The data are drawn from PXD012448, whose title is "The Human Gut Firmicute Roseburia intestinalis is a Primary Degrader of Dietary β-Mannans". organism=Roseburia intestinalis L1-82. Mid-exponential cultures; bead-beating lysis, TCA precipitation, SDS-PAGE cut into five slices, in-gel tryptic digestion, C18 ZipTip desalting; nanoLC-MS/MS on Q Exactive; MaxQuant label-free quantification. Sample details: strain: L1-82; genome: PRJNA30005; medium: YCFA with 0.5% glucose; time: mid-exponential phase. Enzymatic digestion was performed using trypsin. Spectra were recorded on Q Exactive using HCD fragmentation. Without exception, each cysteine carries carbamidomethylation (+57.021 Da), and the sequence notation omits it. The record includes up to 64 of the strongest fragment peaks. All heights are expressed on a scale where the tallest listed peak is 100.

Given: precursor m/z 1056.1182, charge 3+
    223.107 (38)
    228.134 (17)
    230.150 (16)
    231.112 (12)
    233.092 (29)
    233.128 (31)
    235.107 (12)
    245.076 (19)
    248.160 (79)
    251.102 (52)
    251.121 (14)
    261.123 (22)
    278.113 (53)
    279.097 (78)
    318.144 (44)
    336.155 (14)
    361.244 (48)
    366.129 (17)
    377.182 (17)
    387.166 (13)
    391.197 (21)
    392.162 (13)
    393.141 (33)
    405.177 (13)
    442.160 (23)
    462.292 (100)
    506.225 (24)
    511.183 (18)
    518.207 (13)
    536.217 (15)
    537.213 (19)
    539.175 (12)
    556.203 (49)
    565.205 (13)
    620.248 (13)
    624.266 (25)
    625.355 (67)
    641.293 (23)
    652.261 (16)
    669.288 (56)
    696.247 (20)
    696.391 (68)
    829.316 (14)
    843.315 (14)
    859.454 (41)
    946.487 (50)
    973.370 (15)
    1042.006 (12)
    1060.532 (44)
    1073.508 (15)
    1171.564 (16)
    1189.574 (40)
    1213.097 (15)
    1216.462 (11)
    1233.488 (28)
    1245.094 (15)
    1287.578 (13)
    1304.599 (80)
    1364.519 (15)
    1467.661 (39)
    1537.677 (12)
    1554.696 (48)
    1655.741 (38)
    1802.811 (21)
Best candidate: YDYNICSGPYMFTSYDENSYAYTLTK
Confidence in the match: very strong, 99%
Other contenders: none
Chemical formula: C143H196N30O48S2; Cleavages seen: 21 of 25; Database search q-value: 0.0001; Species: Roseburia intestinalis; Neutral mass: 3165.333 Da; Order not shown by the fragments: Y1-D2, S7-G8, P9-Y10, T25-K26
Ions assigned: 228.134 -> NI internal | 230.150 -> y(2)-H2O | 233.128 -> PY-CO internal | 235.107 -> YA internal | 245.076 -> DE internal | 248.160 -> y(2) | 251.102 -> a(2) | 261.123 -> PY internal | 278.113 -> YN internal | 279.097 -> b(2) | 318.144 -> GPY internal | 336.155 -> FTS internal | 361.244 -> y(3) | 366.129 -> SYD internal | 391.197 -> YNI internal | 392.162 -> PYM internal | 393.141 -> DYN internal | 405.177 -> SGPY internal | 442.160 -> b(3) | 462.292 -> y(4) | 506.225 -> DYNI internal | 539.175 -> b(4)-NH3 | 556.203 -> b(4) | 625.355 -> y(5) | 641.293 -> a(5) | 652.261 -> b(5)-NH3 | 669.288 -> b(5) | 696.391 -> y(6) | 829.316 -> b(6) | 859.454 -> y(7) | 946.487 -> y(8) | 973.370 -> b(8) | 1060.532 -> y(9) | 1171.564 -> y(10)-H2O | 1189.574 -> y(10) | 1216.462 -> b(10)-NH3 | 1233.488 -> b(10) | 1287.578 -> y(11)-NH3 | 1304.599 -> y(11) | 1364.519 -> b(11) | 1467.661 -> y(12) | 1537.677 -> y(13)-NH3 | 1554.696 -> y(13) | 1655.741 -> y(14) | 1802.811 -> y(15)